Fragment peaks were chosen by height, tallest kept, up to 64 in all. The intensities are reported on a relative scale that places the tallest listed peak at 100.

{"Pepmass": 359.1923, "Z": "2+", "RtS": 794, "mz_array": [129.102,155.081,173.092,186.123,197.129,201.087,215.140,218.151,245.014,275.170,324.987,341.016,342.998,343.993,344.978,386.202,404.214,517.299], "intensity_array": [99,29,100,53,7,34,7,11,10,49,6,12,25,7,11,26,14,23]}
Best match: AELEGKA [0.99]
Matched intensity: 59%
Cleavages seen: 4 of 6
Protein: ATP synthase subunit beta (AFUA_5G10550, Q4WV25)
Measured neutral mass: 716.370 Da
Residues the ladder does not order: A1-E2, K6-A7
Annotation: 173.092 (a2), 186.123 (internal-GK), 201.087 (b2), 218.151 (y2), 275.170 (y3), 386.202 (y4-18), 404.214 (y4), 517.299 (y5)

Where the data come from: Conditions of this sample: material: resting conidia. The sample was digested using trypsin. Note that the instrument was Q Exactive.